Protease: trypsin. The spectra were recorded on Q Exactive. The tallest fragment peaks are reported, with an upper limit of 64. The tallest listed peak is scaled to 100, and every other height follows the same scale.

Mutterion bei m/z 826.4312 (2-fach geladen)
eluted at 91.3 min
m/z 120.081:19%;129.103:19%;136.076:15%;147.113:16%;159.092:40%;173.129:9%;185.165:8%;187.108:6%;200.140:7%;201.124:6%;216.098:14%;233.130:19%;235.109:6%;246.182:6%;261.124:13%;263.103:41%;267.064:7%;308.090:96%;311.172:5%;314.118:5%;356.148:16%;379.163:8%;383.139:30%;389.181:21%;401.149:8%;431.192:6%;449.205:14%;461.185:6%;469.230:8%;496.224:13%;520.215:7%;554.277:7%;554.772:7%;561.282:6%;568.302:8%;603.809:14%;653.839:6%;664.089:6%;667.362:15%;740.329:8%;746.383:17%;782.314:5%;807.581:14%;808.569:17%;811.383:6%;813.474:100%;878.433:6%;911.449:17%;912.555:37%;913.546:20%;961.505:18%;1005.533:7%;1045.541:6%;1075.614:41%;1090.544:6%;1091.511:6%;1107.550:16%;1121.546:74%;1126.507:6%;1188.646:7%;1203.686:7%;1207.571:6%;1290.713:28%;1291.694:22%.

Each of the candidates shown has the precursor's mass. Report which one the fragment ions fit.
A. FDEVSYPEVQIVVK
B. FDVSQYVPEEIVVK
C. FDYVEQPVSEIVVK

FDVSQYVPEEIVVK, choice B.

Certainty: very strong
Labelled peaks:
813.474 → y(7)+
263.103 → b(2)+
1075.614 → y(9)+
912.555 → y(8)+
1290.713 → y(11)+
120.081 → imm. F
129.103 → y(1)-H2O+
147.113 → y(1)+
356.148 → int(PEE)
136.076 → imm. Y
449.205 → b(4)+
568.302 → int(PEEIV)
740.329 → b(6)+
379.163 → int(SQY)
469.230 → int(PEEI)
235.109 → a(2)+
246.182 → y(2)+
431.192 → b(4)-H2O+